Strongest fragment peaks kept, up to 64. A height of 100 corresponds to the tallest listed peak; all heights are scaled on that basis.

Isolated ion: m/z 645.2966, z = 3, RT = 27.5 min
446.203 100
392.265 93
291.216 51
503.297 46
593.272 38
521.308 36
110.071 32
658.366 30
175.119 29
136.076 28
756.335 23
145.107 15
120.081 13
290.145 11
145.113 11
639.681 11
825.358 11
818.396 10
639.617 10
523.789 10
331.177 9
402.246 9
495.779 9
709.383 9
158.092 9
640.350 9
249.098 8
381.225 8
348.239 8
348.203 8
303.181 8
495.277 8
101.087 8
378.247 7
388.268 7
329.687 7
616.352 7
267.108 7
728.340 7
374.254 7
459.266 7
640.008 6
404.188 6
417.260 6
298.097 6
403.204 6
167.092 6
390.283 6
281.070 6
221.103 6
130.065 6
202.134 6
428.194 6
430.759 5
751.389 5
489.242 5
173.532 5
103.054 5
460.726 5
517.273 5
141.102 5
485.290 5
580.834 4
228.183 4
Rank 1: [+144.1021]-GEDFYC[+57.0215]VTC[+57.0215]HETK[+144.1021] (confidence 0.99)
Intensity explained: 66%
Backbone bonds with an ion: 10 of 12
Protein: Four and a half LIM domains protein 1 (FHL1, Q13642)
Stretches of unproven order: C6-T8
Peak assignments:
446.203 100 (b3)
392.265 93 (y2)
291.216 51 (y1)
503.297 46 (y3-H2O)
593.272 38 (b4)
521.308 36 (y3)
110.071 32 (immonium H)
658.366 30 (y4)
175.119 29 (?)
136.076 28 (immonium Y)
756.335 23 (b5)
145.107 15 (?)
120.081 13 (immonium F)
290.145 11 (?)
145.113 11 (?)
639.681 11 (?)
825.358 11 (?)
818.396 10 (y5)
639.617 10 (precursor-NH3(3+))
523.789 10 (?)
331.177 9 (b2)
402.246 9 (?)
495.779 9 (?)
709.383 9 (?)
158.092 9 (?)
640.350 9 (y4-H2O)
249.098 8 (int HE-H2O)
381.225 8 (?)
348.239 8 (?)
348.203 8 (?)
303.181 8 (a2)
495.277 8 (?)
101.087 8 (?)
378.247 7 (?)
388.268 7 (?)
329.687 7 (y4(2+))
616.352 7 (?)
267.108 7 (int HE)
728.340 7 (a5)
374.254 7 (y2-H2O)
459.266 7 (?)
640.008 6 (?)
404.188 6 (?)
417.260 6 (?)
298.097 6 (int C[+57.0215]H)
403.204 6 (?)
167.092 6 (?)
390.283 6 (?)
281.070 6 (?)
221.103 6 (?)
130.065 6 (?)
202.134 6 (b1)
428.194 6 (b3-H2O)
430.759 5 (?)
751.389 5 (?)
489.242 5 (?)
173.532 5 (?)
103.054 5 (?)
460.726 5 (?)
517.273 5 (?)
141.102 5 (?)
485.290 5 (?)
580.834 4 (?)
228.183 4 (?)

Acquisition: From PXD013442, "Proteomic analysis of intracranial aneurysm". The analysed material came from Homo sapiens. Conditions of this sample: material: brain vessel tissue; groups in itraq mix: control and three intracranial aneurysm subgroups (pooled). Digestion enzyme: trypsin. The instrument was LTQ Orbitrap, and the fragmentation method was HCD.